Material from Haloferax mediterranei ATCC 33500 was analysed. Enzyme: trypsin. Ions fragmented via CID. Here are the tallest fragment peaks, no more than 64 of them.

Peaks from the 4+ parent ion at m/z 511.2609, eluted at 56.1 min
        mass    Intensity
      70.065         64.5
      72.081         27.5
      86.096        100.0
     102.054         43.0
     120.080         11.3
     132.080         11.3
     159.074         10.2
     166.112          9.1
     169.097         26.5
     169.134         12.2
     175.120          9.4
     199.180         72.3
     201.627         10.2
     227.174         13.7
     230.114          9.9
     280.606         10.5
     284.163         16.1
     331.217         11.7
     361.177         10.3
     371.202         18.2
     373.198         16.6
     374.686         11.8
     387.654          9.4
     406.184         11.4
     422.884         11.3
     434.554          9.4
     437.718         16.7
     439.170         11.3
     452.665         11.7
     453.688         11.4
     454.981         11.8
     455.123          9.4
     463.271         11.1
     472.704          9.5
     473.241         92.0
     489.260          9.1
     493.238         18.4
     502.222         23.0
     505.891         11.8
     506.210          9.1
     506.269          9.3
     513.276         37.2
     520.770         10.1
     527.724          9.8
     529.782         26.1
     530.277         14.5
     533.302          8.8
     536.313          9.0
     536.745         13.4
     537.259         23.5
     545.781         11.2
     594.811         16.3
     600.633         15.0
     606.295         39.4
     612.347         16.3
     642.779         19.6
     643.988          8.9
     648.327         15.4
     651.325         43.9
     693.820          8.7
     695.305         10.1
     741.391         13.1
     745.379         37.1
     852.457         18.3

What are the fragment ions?
m/z 175.120: y1
m/z 331.217: y2
m/z 166.112: y2++
m/z 373.198: y6++
m/z 437.718: y7++
m/z 473.241: y8++
m/z 529.782: y9++
m/z 651.325: y11++
m/z 434.554: y11+++
m/z 648.327: y16+++
m/z 513.276: b4
m/z 612.347: b5
m/z 741.391: b6
m/z 371.202: b6++
m/z 520.770: y9-H2O++
m/z 120.080: b2-NH3++
m/z 72.081: imm. V
m/z 86.096: imm. L/I
m/z 102.054: imm. E

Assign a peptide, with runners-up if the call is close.
VREQVENELAELEGDRR
Probability correct: 0.99

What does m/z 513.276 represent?
m/z 513.276 is due to b4, that is, the first 4 residues (VREQ), charge 1+.

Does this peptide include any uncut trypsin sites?
Cleavage did not occur after R2 and R16; the total is 2.

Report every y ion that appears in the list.
y1, y2, y6, y7, y8, y9, y11 and y16.

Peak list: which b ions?
b4, b5 and b6.